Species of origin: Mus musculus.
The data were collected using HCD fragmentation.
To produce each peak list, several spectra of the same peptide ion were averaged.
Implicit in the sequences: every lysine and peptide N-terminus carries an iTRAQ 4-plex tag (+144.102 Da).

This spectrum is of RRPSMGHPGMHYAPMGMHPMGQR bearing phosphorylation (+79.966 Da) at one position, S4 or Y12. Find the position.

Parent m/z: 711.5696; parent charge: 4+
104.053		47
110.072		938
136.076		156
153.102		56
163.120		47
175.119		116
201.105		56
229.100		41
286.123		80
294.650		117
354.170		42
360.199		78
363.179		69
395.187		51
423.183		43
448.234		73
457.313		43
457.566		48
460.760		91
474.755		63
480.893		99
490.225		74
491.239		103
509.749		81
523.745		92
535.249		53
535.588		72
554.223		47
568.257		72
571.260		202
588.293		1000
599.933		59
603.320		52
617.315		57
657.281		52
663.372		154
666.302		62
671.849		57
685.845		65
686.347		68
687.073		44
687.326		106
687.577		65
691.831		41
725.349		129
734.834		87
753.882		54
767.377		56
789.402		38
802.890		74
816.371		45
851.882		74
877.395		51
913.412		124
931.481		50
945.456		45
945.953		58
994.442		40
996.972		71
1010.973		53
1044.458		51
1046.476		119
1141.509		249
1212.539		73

Site assignment: S4 (RRPS(ph)MGHPGMHYAPMGMHPMGQR). S4 fits b7 2+ at 523.745, b11 2+ at 734.834 and b7 at 1046.476; the alternative, Y12, fails to.

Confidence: near certain
Ion assignments: 175.119 y1; 360.199 y3; 491.239 y4; 588.293 y5; 294.650 y5 2+; 725.349 y6; 363.179 y6 2+; 913.412 y8; 1044.458 y9; 1141.509 y10; 571.260 y10 2+; 1212.539 y11; 599.933 y16 3+; 457.313 b2; 1046.476 b7; 523.745 b7 2+; 666.302 b10 2+; 734.834 b11 2+; 490.225 b11 3+; 816.371 b12 2+; 851.882 b13 2+; 568.257 b13 3+; 994.442 b16 2+; 474.755 b7-H3PO4 2+; 617.315 b10-H3PO4 2+; 685.845 b11-H3PO4 2+; 767.377 b12-H3PO4 2+; 802.890 b13-H3PO4 2+; 945.456 b16-H3PO4 2+; 1010.973 b17-H3PO4 2+; 687.073 p-H3PO4 4+; 201.105 internal-PM-CO; 229.100 internal-PM; 286.123 internal-PGM; 423.183 internal-MGHP; 554.223 internal-PMGMH; 657.281 internal-PGMHYA; 104.053 M immonium; 110.072 H immonium; 136.076 Y immonium; 686.347 b11-H3PO4 2+ iso1; 687.326 p-H3PO4 4+ iso1; 687.577 p-H3PO4 4+ iso2; 945.953 b16-H3PO4 2+ iso1